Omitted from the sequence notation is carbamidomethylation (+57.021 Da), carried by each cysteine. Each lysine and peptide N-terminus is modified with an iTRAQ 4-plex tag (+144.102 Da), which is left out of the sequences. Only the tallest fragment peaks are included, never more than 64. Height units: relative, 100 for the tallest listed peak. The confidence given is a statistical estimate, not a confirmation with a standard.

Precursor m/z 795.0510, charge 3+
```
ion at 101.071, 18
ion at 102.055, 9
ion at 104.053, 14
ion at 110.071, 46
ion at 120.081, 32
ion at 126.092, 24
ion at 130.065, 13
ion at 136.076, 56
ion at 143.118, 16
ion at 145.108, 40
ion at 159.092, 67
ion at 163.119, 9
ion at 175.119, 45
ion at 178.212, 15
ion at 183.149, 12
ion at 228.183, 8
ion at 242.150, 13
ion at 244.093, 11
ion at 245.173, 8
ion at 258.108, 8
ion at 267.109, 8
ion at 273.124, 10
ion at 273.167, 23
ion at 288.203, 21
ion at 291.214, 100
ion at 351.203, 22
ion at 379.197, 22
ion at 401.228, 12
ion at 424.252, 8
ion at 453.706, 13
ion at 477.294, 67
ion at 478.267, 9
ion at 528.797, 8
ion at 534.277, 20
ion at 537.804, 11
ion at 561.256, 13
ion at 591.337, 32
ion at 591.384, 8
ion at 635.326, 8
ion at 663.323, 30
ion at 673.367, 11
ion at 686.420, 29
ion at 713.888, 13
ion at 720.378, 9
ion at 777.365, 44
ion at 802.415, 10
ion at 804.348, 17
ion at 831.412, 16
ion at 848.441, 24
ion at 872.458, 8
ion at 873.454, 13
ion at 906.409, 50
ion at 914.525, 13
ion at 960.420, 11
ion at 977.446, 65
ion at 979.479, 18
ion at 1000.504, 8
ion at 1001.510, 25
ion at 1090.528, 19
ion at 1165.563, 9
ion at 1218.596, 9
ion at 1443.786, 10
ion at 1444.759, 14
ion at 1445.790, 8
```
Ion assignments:
- y1+ +K, 291.214
- y2+ +W, 477.294
- y3+ +N, 591.337
- y4+ +E, 720.378
- y5+ +Q, 848.441
- y6+ +M, 979.479
- y7+ +W, 1165.563
- b1+ +Q, 273.167
- b3+ +FN, 534.277
- b4+ +E, 663.323
- b5+ +N, 777.365
- b6+ +E, 906.409
- b7+ +A, 977.446
- b8+ +I, 1090.528
- b9+ +Q, 1218.596
- y5-NH3+, 831.412
- b7-NH3+, 960.420
- a1+, 245.173
- a4+, 635.326
- int(IQ), 242.150
- int(NE), 244.093
- int(QE), 258.108
- Imm-Q, 101.071
- Imm-E, 102.055
- Imm-M, 104.053
- Imm-F, 120.081
- Imm-W, 159.092
- cleaved tag, 145.108
Proposed peptides:
- QFNENEAIQWMQENWK, secure
Error: +0.2 ppm | Bond coverage: 14 of 15 | From protein: Very long chain fatty acid elongase 6 (Elovl6, Q920L5) | Residues: 16-31 | Observed mass: 2382.131 Da

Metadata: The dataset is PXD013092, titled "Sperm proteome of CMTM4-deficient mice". The sample material stems from Mus musculus. Sample details: material: sperm; itraq mix: Cmtm4 knockout and wild type. The protein sample was treated with trypsin for digestion. The instrument used was Q Exactive.